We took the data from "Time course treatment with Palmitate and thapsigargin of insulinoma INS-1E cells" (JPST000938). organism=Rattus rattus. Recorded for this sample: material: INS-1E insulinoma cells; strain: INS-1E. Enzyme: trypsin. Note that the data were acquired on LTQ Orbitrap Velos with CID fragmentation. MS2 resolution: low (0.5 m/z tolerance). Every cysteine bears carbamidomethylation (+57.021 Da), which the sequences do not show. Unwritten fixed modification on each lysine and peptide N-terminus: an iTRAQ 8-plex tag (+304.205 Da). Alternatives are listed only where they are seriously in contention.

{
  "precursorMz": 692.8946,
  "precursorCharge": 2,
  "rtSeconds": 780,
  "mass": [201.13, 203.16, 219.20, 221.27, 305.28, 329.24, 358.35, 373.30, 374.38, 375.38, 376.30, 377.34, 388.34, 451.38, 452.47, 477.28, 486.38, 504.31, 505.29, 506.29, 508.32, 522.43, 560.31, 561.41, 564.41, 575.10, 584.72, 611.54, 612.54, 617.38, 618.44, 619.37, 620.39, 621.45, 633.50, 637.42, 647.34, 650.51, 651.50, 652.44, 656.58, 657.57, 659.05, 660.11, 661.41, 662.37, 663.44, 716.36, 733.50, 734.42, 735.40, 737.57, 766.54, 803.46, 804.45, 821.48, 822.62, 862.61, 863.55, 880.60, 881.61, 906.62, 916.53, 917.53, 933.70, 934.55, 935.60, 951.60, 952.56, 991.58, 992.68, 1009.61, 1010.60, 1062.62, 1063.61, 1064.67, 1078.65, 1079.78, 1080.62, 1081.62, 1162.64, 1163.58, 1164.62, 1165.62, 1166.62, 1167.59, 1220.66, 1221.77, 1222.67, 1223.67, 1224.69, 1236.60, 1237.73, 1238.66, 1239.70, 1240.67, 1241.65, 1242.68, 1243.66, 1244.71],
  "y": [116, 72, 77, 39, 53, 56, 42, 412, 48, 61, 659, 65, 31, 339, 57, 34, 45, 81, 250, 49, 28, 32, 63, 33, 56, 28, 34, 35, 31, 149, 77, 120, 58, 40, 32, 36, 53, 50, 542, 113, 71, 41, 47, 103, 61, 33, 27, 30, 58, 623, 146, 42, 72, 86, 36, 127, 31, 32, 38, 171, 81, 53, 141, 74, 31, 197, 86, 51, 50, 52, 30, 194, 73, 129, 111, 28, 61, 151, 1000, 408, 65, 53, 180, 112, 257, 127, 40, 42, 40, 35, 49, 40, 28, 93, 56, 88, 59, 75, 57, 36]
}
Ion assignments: 376.30 = b1, 734.42 = b4, 651.50 = y3, 451.38 = y1, 505.29 = b2 or y6(2+), 934.55 = b6, 1009.61 = y6, 880.60 = y5, 735.40 = b4 iso1, 916.53 = b6-18, 821.48 = b5, 619.37 = b3, 652.44 = y3 iso1, 935.60 = b6 iso1, 803.46 = b5-18, 881.61 = y5 iso1, 1010.60 = y6 iso1, 766.54 = y4, 377.34 = b1 iso1, 620.39 = b3 iso1, 452.47 = y1 iso1, 564.41 = y2, 991.58 = y6-18, 863.55 = y5-17, 477.28 = a2, 633.50 = y3-18, 862.61 = y5-18, 822.62 = b5 iso1, 716.36 = b4-18
Leading candidate: AENDSIK
Probability: 0.99
Mods: only the fixed ones
Calculated mass: 1383.7819 Da
Precursor mass error: -5.2 ppm
Share of listed intensity explained: 42%
Bond coverage: 6 of 6
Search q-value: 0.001